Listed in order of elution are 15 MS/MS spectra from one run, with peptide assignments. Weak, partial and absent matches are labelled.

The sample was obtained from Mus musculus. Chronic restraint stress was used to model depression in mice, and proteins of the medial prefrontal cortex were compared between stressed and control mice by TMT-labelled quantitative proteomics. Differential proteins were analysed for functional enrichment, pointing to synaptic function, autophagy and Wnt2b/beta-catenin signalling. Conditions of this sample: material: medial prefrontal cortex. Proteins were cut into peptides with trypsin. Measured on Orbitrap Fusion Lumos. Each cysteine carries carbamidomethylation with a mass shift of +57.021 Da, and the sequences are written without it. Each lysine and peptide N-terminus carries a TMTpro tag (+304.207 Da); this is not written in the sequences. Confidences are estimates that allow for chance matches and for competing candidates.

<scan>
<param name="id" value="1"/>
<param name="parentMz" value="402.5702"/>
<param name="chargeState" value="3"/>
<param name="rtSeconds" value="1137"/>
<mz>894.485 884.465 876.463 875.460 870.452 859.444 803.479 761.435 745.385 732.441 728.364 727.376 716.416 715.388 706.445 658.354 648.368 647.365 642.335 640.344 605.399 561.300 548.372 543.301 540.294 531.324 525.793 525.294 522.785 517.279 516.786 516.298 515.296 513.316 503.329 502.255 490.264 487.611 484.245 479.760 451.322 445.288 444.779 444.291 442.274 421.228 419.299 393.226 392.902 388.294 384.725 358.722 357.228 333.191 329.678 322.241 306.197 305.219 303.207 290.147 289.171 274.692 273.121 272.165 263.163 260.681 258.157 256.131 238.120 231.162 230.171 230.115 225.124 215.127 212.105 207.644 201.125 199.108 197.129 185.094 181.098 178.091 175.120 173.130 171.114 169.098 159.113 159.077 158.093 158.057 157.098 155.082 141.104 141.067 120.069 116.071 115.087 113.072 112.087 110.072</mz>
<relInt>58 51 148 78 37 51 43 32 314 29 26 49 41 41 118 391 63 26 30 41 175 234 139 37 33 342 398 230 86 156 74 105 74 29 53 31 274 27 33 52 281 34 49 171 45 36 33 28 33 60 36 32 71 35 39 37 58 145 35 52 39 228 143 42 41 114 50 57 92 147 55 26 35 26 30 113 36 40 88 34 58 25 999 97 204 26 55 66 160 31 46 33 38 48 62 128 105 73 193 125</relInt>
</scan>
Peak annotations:
175.120,y1
290.147,y2
490.264,y4
561.300,y5
658.354,y6
329.678,y6^2
745.385,y7
231.162,b1^2
358.722,b4^2
803.479,b5
516.298,b7^2
158.093,y1-17
273.121,y2-17
640.344,y6-18
727.376,y7-18
728.364,y7-17
531.324,b2-17
238.120,int SPA-18
256.131,int SPA
484.245,int PASID
112.087,imm R-17
Candidates, best first:
  RSPASIDR 99%

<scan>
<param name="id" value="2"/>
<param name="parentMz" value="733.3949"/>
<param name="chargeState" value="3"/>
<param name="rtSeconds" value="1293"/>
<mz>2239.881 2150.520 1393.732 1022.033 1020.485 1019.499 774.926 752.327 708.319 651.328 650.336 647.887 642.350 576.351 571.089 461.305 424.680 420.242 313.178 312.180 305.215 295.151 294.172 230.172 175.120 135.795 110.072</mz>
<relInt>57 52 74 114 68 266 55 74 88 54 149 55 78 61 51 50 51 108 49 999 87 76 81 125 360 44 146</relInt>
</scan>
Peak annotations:
175.120,y1
312.180,y2
752.327,y6
1019.499,y9
774.926,y11^2
420.242,b1
650.336,b3
295.151,y2-17
110.072,imm H
305.215,intact tag
Candidates, best first:
  DTEPKPGLHGMDHR 90%

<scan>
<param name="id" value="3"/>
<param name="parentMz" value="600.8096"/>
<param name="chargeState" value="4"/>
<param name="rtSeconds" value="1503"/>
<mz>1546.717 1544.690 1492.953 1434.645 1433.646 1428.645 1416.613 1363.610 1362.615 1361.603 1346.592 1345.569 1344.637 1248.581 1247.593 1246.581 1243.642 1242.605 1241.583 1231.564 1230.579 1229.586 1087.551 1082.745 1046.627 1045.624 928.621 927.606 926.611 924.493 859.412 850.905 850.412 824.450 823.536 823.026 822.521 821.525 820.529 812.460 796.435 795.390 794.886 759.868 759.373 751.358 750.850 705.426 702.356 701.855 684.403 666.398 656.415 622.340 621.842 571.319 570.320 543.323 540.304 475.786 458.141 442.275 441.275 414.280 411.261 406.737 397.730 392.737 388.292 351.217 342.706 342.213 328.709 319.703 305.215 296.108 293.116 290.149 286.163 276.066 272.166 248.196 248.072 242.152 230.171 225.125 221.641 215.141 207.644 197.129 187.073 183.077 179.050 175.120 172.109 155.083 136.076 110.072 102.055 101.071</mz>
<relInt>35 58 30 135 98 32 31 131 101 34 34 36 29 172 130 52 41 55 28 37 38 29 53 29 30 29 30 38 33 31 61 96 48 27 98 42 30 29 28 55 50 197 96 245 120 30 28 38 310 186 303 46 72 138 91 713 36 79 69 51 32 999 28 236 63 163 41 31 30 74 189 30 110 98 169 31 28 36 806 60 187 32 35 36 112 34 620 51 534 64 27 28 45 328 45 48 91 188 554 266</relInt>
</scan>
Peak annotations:
175.120,y1
172.109,y3^2
442.275,y4
221.641,y4^2
571.319,y5
286.163,y5^2
1243.642,y12
102.055,imm E
136.076,imm Y
305.215,intact tag
Candidates, best first:
  YM[Oxidation]DVSGLASSSVPTNEVPAR 40%

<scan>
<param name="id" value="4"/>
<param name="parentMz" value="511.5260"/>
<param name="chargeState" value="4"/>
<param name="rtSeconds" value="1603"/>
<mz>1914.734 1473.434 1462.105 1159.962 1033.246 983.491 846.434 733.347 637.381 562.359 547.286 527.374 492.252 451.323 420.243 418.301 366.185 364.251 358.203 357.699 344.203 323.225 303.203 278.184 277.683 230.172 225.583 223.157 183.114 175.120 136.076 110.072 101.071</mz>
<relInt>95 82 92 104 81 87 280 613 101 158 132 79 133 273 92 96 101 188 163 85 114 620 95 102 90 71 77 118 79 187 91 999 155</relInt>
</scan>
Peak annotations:
175.120,y1
547.286,y5
733.347,y7
846.434,y8
983.491,y9
492.252,y9^2
418.301,b1
562.359,b3
101.071,imm Q
110.072,imm H
Candidates, best first:
  LSGAQADLHIGEGDSIR 90%

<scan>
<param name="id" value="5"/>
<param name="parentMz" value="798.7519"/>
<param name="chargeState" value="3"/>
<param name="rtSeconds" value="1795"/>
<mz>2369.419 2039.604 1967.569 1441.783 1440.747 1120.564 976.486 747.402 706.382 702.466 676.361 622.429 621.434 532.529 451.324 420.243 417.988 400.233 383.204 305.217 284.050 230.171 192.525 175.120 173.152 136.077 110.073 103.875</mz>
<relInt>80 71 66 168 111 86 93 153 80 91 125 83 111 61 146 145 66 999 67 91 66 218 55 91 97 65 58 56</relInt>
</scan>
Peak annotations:
175.120,y1
400.233,y4
420.243,b1
676.361,b3
747.402,b4
383.204,y4-17
136.077,imm Y
305.217,intact tag
Candidates, best first:
  DQQAPYYNYKDPAGR 90%

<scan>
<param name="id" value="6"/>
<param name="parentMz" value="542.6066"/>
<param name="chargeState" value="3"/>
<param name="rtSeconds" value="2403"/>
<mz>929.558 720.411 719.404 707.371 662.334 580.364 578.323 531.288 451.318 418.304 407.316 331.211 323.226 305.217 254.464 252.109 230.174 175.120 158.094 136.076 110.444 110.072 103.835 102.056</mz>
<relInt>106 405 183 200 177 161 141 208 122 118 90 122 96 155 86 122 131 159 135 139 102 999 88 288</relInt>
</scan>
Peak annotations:
175.120,y1
331.211,y3
531.288,y5
662.334,y6
578.323,b2
707.371,b3
158.094,y1-17
102.056,imm E
305.217,intact tag
Candidates, best first:
  SWEEQMAEVGR 99%

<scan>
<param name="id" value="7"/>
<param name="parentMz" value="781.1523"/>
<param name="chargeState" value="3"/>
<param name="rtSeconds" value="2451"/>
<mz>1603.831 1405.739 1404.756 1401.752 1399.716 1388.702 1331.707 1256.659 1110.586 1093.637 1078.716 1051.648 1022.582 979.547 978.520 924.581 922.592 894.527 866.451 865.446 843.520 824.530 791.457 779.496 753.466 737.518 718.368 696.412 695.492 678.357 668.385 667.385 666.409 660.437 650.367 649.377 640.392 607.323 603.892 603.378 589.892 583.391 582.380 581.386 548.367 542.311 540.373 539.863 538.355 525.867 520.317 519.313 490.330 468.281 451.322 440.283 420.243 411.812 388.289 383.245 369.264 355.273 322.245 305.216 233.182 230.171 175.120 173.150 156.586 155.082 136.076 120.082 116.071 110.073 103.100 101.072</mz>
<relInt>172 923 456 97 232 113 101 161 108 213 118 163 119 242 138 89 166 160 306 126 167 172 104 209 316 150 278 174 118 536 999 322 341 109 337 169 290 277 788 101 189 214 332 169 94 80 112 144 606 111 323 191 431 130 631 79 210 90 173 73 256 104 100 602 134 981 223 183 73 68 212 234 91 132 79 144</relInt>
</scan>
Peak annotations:
451.322,y1
538.355,y2
666.409,y3
779.496,y4
894.527,y5
1022.582,y6
737.518,b1
369.264,b1^2
490.330,b3^2
1078.716,b4
539.863,b4^2
603.892,b5^2
660.437,b6^2
101.072,imm Q
305.216,intact tag
Candidates, best first:
  KLEVQLQDLQSK 99%

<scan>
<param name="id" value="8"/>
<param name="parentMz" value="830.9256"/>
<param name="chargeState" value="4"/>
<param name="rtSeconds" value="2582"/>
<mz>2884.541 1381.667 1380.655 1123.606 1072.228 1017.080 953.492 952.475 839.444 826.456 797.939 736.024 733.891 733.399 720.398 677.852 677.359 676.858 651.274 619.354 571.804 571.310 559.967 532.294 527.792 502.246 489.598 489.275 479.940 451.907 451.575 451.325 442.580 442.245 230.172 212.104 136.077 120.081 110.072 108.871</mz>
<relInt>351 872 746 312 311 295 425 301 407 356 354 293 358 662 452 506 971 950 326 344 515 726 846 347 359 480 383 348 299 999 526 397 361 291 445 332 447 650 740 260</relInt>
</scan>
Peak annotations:
1380.655,y12
527.792,b7^2
571.310,b8^2
676.858,b10^2
451.575,b10^3
733.399,b11^2
1123.606,b8-18
839.444,b13-17^2
110.072,imm H
120.081,imm F
677.359,b10^2 M+1
1381.667,y12 M+1
Candidates, best first:
  RPSGSQHSPNLQTFVPDTDGTVFFPER 60%

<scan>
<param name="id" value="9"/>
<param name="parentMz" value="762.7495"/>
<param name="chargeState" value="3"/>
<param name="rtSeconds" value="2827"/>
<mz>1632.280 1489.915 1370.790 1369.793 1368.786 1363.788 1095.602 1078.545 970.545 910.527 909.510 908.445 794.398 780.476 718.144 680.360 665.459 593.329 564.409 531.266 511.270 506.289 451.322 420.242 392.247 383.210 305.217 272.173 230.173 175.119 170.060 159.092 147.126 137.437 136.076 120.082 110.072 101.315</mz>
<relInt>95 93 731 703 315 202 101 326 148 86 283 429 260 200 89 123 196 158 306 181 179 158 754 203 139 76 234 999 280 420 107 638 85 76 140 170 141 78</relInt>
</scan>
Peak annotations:
451.322,y1
564.409,y2
665.459,y3
780.476,y4
909.510,y5
1095.602,y6
392.247,b1
506.289,b3
593.329,b4
680.360,b5
794.398,b7
908.445,b8
1078.545,b10
159.092,imm W
305.217,intact tag
Candidates, best first:
  SGGSSGGNLGLWEDTLK 99%

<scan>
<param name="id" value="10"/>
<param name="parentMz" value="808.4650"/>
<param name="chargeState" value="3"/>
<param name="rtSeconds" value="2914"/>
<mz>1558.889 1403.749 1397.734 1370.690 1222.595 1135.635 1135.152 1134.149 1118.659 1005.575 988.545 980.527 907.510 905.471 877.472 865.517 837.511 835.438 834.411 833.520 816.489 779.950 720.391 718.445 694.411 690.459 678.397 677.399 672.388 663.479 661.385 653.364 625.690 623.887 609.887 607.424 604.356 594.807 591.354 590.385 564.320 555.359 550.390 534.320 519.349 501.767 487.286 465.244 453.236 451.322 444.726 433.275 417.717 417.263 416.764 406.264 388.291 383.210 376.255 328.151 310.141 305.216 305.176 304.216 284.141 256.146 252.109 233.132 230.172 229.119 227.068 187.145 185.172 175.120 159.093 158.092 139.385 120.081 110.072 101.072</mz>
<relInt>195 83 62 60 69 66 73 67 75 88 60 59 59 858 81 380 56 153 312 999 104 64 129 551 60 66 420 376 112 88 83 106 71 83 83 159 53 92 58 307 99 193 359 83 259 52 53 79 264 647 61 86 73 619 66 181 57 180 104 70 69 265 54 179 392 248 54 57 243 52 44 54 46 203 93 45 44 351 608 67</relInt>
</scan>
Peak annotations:
175.120,y1
607.424,y2
304.216,y2^2
833.520,y4
417.263,y4^2
1005.575,y6
1118.659,y7
1558.889,y11
779.950,y11^2
406.264,b1
519.349,b2
590.385,b3
718.445,b4
865.517,b5
158.092,y1-17
816.489,y4-17
988.545,y6-17
310.141,int PET-18
328.151,int PET
101.072,imm Q
120.081,imm F
305.216,intact tag
Candidates, best first:
  TLAQFPETLLGDPEKR 99%

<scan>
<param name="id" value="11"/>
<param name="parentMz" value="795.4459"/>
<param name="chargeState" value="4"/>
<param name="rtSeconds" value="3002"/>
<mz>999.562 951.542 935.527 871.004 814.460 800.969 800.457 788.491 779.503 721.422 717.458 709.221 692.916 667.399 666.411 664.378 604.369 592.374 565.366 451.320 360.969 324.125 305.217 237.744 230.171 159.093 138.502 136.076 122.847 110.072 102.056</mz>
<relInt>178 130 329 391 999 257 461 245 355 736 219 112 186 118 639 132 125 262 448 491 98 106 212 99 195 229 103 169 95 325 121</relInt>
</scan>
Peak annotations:
451.320,y1
565.366,y2
666.411,y3
779.503,y4
592.374,b5^2
692.916,b8^2
721.422,b9^2
814.460,b10^2
871.004,b11^2
935.527,b12^2
999.562,b13^2
102.056,imm E
159.093,imm W
305.217,intact tag
Candidates, best first:
  FKEGLSGGGWLEQTDSVLTNK 99%

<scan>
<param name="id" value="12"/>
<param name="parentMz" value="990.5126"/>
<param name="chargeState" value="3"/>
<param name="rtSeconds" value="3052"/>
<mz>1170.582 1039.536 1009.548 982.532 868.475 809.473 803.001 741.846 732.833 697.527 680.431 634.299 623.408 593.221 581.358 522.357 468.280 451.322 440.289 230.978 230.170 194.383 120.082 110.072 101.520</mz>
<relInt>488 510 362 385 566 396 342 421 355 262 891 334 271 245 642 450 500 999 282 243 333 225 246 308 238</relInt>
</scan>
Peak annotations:
451.322,y1
522.357,y2
623.408,y3
680.431,y4
809.473,y5
1009.548,y7
468.280,b1
581.358,b2
868.475,b5
982.532,b7
1039.536,b8
1170.582,b9
440.289,a1
120.082,imm F
Candidates, best first:
  YIGTEGGGMDQSISFLAEEGTAK 99%

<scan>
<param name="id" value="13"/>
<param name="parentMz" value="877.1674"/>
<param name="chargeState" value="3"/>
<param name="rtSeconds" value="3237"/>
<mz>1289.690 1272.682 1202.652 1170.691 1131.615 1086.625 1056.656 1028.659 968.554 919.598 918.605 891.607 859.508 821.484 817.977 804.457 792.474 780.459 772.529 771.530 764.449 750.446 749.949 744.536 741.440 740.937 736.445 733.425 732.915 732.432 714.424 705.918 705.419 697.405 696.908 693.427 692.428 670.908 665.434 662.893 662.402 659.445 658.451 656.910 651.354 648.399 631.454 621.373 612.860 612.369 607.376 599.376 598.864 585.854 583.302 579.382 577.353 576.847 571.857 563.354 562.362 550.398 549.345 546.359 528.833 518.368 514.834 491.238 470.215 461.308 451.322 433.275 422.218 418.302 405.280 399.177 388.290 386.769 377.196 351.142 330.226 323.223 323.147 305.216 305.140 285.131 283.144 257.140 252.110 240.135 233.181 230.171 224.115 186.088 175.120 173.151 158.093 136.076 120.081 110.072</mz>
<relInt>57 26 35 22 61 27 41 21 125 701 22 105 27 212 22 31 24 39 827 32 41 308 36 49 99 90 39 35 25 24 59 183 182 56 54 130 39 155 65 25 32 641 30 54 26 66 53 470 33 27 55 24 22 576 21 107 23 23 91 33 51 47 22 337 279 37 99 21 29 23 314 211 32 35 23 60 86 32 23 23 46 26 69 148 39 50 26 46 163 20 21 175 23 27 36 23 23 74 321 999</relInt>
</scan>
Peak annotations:
451.322,y1
579.382,y2
693.427,y3
750.446,y4
821.484,y5
968.554,y6
1131.615,y7
1202.652,y8
1289.690,y9
433.275,b1
546.359,b2
659.445,b3
772.529,b4
919.598,b5
1056.656,b6
528.833,b6^2
1170.691,b7
585.854,b7^2
621.373,b8^2
670.908,b9^2
714.424,b10^2
749.949,b11^2
732.432,y4-18
733.425,y4-17
804.457,y5-17
576.847,b7-18^2
612.369,b8-18^2
612.860,b8-17^2
705.419,b10-18^2
740.937,b11-18^2
405.280,a1
518.368,a2
631.454,a3
744.536,a4
891.607,a5
1028.659,a6
158.093,int NA-28
186.088,int NA
224.115,int HN-28
252.110,int HN
323.147,int HNA
399.177,int FHN
422.218,int HNAV
470.215,int FHNA
110.072,imm H
120.081,imm F
136.076,imm Y
305.216,intact tag
577.353,b7-18^2 M+1
705.918,b10-18^2 M+1
741.440,b11-18^2 M+1
Candidates, best first:
  QLLLFHNAVSAYFAGNQK 99%

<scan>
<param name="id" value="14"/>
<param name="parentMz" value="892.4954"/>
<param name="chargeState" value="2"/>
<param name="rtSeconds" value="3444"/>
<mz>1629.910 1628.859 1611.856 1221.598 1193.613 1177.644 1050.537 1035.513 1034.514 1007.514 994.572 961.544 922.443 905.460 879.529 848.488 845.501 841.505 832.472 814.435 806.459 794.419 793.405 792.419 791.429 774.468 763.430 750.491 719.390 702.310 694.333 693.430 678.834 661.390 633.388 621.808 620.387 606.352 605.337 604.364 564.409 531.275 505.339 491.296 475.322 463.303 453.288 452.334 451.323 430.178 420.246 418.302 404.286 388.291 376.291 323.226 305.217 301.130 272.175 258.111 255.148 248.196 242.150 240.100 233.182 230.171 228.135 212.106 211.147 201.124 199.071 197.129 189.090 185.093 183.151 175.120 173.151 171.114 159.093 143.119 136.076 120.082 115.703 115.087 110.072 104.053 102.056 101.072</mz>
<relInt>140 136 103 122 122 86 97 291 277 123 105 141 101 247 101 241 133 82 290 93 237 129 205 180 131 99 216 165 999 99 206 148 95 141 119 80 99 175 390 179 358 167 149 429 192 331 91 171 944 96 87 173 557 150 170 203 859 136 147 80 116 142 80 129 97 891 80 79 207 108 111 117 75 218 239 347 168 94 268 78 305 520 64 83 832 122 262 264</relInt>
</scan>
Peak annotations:
451.323,y1
564.409,y2
750.491,y3
879.529,y4
491.296,b1
605.337,b2
791.429,b3
905.460,b4
1034.514,b5
463.303,a1
763.430,a3
430.178,int WNE
102.056,imm E
159.093,imm W
305.217,intact tag
1035.513,b5 M+1
Candidates, best first:
  WNWNEWLK 99%

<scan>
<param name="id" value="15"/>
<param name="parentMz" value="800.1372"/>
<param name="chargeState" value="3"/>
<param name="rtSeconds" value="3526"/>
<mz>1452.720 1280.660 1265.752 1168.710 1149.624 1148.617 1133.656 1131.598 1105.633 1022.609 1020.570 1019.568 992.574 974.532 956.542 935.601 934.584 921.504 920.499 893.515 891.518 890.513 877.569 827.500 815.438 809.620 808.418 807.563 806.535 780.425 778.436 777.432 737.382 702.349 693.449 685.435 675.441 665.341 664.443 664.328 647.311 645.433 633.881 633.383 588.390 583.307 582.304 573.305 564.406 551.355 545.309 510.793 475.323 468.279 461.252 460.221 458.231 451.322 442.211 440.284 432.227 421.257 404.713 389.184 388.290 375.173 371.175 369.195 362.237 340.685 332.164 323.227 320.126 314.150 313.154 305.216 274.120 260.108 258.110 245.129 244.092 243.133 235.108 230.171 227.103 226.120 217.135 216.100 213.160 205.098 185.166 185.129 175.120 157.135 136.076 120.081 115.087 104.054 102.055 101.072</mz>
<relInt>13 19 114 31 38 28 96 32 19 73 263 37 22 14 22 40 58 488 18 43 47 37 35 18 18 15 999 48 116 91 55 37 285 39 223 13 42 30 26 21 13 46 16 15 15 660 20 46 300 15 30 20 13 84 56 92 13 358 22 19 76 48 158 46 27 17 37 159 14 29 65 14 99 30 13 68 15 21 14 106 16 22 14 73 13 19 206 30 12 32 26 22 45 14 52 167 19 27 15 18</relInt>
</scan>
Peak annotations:
451.322,y1
564.406,y2
693.449,y3
806.535,y4
877.569,y5
934.584,y6
1265.752,y9
633.383,y9^2
468.279,b1
583.307,b2
737.382,b4
808.418,b5
921.504,b6
1020.570,b7
1133.656,b8
675.441,y3-18
440.284,a1
780.425,a5
992.574,a7
157.135,int AL-28
185.129,int AL
185.166,int LV-28
213.160,int LV
216.100,int SGA
217.135,int PF-28
226.120,int PGA
235.108,int FS
243.133,int LE
245.129,int PF
314.150,int PFS-18
332.164,int PFS
389.184,int PFSG
460.221,int PFSGA
551.355,int PGALVI
573.305,int PFSGAL
102.055,imm E
120.081,imm F
136.076,imm Y
305.216,intact tag
633.881,y9^2 M+1
Candidates, best first:
  YDPGALVIPFSGALELK 99%